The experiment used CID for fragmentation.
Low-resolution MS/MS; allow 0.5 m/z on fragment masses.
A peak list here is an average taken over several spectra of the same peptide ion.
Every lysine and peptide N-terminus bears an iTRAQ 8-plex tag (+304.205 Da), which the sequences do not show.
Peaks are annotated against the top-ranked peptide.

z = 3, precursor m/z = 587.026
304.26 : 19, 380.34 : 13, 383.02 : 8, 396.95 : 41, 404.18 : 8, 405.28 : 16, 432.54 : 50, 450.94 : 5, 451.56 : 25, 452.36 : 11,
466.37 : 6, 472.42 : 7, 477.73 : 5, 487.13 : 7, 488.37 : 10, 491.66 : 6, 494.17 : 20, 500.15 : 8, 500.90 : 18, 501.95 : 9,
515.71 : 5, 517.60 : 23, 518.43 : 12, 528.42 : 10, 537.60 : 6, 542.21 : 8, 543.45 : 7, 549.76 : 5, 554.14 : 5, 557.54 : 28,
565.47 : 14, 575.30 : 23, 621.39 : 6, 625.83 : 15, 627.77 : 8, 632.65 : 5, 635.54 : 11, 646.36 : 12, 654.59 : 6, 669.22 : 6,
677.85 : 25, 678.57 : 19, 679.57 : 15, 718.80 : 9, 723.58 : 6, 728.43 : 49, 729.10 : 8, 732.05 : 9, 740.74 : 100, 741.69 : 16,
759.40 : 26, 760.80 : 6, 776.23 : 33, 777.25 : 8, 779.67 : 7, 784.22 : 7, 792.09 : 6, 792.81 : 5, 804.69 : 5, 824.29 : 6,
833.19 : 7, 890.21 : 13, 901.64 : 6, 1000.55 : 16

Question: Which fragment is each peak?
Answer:
b11²⁺ 728.43
b8²⁺ 557.54
y6 759.40
b6²⁺ 451.56
b2 517.60
y2 304.26
b7²⁺ 500.90
b7 1000.55
y3 405.28
y6²⁺ 380.34
y5 646.36
b6 901.64

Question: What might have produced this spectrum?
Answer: VLVLDGVIQLTER (prob. 0.99)

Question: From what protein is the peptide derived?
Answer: Spermidine synthase 1 (SPDSYN1, Q9ZUB3), residues 89 to 101; it is shared, with other genes numbering 1.

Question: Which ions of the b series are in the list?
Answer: b2, b6, b7, b8 and b11.

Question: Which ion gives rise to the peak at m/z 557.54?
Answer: m/z 557.54, ion b8²⁺, the first 8 residues (VLVLDGVI), charge 2+.